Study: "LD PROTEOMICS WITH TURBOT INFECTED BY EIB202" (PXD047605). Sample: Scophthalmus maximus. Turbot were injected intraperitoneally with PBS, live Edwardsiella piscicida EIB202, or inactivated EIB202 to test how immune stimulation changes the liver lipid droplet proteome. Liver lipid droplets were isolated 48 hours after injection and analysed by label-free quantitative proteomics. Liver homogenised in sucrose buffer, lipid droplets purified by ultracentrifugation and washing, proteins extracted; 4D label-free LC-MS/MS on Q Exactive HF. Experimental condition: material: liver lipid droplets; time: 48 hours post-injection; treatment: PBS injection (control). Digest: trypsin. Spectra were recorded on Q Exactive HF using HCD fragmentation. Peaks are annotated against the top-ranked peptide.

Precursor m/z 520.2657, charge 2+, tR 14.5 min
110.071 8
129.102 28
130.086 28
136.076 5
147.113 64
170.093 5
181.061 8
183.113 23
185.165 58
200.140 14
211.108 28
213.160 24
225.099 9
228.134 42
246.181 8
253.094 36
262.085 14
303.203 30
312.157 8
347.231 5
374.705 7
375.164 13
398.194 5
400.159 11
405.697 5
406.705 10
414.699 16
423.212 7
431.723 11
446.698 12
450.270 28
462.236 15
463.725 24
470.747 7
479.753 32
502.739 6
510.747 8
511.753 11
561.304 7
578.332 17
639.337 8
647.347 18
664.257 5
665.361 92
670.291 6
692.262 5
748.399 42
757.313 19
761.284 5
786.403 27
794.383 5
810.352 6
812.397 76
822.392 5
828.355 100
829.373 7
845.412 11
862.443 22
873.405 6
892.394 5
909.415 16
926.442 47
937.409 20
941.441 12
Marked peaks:
  147.11 y1 +K
  246.18 y2 +V
  303.20 y3 +G
  450.27 y4 +F
  578.33 y5 +Q
  665.36 y6 +S
  812.40 y7 +M(+15.99)
  406.71 y7 2+
  926.44 y8 +N
  463.73 y8 2+
  228.13 b2 +LN
  129.10 y1-H2O
  130.09 y1-NH3
  561.30 y5-NH3
  647.35 y6-H2O
  748.40 y7-CH4SO
  794.38 y7-H2O
  374.71 y7-CH4SO 2+
  862.44 y8-CH4SO
  909.42 y8-NH3
  431.72 y8-CH4SO 2+
  211.11 b2-NH3
  200.14 a2
  511.75 parent-NH3 2+
  262.09 internal-NM(+15.99)
Best match: LNM(+15.99)SQFGVK [high, 99%]
Modifications: oxidation on M3
Formula: C45H74N12O14S
Theoretical neutral mass: 1038.5168 Da
Error: +0.0 ppm
Intensity explained: 55%
Source protein: Dehydrogenase/reductase 9 (DHRS9, A0A2U9AVC4)
Position in protein: 192-200
Likely co-fragmented peptide: VIASC(+57.02)FSEK/2 at m/z 520.76, with b2 213.16, y5 670.29, y6 757.31, y7 828.36, y8 941.44